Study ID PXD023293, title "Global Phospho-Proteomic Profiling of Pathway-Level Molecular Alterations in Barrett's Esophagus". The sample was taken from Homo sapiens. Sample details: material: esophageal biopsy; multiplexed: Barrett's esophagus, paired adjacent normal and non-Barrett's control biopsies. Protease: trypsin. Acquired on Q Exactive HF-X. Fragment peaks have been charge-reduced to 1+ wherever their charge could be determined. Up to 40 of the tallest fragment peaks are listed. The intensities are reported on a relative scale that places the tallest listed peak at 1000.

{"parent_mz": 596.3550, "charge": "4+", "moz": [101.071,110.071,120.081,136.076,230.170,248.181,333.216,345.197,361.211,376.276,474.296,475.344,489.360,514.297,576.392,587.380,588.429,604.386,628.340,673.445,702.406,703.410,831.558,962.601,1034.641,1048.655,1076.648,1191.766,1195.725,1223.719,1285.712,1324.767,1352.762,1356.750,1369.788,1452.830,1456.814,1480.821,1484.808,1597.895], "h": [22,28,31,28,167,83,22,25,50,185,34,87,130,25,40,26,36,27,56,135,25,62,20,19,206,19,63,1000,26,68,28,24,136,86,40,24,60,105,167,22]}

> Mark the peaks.
y1 +K(tmt) (376.276); y2 +V (475.344); y3 +L (588.429); b6 (1076.648); b7 +F (1223.719); b8 +E (1352.762); b9 +Q (1480.821); a6 (1048.655); a7 (1195.725); a8 (1324.767); a9 (1452.830); imm(Q) (101.071); imm(F) (120.081); intact tag (230.170)

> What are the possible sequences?
(tmt)-K(tmt)FPSGTFEQVSQLVK(tmt) - near certain

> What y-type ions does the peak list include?
y1, y2 and y3.

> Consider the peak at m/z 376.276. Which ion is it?
Ion: y1. m/z: 376.276. Corresponds to the last residue (K), charge 1+.